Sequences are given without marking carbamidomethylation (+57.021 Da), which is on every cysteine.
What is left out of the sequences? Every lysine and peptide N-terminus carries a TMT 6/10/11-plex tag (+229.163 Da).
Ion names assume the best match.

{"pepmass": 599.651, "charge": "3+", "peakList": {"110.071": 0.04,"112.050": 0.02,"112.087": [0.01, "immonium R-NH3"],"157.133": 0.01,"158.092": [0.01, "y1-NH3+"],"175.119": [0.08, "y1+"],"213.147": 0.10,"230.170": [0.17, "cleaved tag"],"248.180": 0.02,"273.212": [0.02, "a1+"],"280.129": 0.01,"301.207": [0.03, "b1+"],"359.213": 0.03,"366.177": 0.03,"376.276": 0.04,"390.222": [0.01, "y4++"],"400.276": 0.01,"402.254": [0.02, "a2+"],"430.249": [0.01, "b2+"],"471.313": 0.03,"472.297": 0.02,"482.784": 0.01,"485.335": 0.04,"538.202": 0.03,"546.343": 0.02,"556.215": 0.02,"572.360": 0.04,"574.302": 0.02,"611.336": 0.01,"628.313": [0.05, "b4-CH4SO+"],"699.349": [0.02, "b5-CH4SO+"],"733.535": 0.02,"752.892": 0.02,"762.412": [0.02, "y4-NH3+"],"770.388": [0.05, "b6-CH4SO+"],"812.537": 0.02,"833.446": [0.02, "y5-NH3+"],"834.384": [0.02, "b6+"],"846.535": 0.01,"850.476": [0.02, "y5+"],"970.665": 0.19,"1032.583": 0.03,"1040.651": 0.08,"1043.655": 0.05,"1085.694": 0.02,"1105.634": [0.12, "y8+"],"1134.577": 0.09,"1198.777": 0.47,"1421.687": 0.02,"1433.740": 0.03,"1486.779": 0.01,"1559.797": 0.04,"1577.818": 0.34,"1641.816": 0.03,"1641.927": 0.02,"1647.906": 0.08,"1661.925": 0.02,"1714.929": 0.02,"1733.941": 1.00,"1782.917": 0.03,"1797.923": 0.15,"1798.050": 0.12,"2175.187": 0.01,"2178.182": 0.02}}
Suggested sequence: AEM[Oxidation]DAAIASCKR 0.90
Calculated mass: 1795.9326 Da | Backbone bonds with an ion: 7 of 11 | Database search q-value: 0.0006 | From protein: Methylmalonate-semialdehyde/malonate-semialdehyde dehydrogenase [acylating], mitochondrial (ALDH6A1, Q02252) | Protein positions: 77-88 | Order taken from the database: M3-D4, S9-K11

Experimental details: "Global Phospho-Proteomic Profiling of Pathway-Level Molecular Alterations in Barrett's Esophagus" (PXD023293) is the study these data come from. Organism: Homo sapiens. The sample: material: esophageal biopsy; multiplexed: Barrett's esophagus, paired adjacent normal and non-Barrett's control biopsies. Proteins were cut into peptides with trypsin. Data acquired on Q Exactive HF-X. Fragment peaks have been charge-reduced to 1+ wherever their charge could be determined.